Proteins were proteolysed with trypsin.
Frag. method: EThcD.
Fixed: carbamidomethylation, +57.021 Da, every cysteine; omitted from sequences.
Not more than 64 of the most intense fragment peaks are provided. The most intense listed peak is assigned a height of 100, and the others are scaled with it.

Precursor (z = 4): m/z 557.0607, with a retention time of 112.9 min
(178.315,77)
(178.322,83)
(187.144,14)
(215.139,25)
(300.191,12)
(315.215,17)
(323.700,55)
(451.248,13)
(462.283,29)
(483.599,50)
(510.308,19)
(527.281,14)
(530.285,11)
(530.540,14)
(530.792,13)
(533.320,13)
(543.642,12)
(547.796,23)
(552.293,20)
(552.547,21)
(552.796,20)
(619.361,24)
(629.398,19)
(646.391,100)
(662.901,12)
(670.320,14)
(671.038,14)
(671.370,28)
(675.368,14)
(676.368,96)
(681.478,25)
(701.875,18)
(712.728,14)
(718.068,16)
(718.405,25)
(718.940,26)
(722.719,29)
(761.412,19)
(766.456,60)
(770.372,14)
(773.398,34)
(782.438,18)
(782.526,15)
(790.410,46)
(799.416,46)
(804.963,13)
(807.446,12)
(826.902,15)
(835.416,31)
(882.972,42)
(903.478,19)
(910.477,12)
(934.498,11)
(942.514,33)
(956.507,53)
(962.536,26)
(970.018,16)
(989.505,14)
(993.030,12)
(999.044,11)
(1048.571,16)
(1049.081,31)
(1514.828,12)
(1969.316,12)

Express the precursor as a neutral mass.
With 1.00728 as the proton mass, (m/z − 1.00728) × 4 = 2224.214 Da.

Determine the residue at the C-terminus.
Residue: lysine (K).

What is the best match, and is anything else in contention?
TLGQVLHRPAFMPMPAFALK
Chance of being right: 99%

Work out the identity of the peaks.
646.391 -> y6 | 323.700 -> y6++ | 315.215 -> z3 | 462.283 -> z4 | 533.320 -> z5 | 761.412 -> z7 | 989.505 -> z9 | 799.416 -> z14++ | 215.139 -> b2 | 676.368 -> b12++ | 451.248 -> b12+++ | 483.599 -> b13+++ | 790.410 -> b14++ | 527.281 -> b14+++ | 629.398 -> c6 | 766.456 -> c7 | 510.308 -> c9++ | 619.361 -> c11++ | 882.972 -> c16++ | 956.507 -> c17++ | 1048.571 -> c19++ | 187.144 -> a2 | 552.796 -> precursor-NH3++++ | 1049.081 -> c19++ M+1

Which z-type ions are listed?
z3, z4, z5, z7, z9 and z14.

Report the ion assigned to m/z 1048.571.
The identity of the m/z 1048.571 peak is c19++: the first 19 residues (TLGQVLHRPAFMPMPAFAL), charge 2+.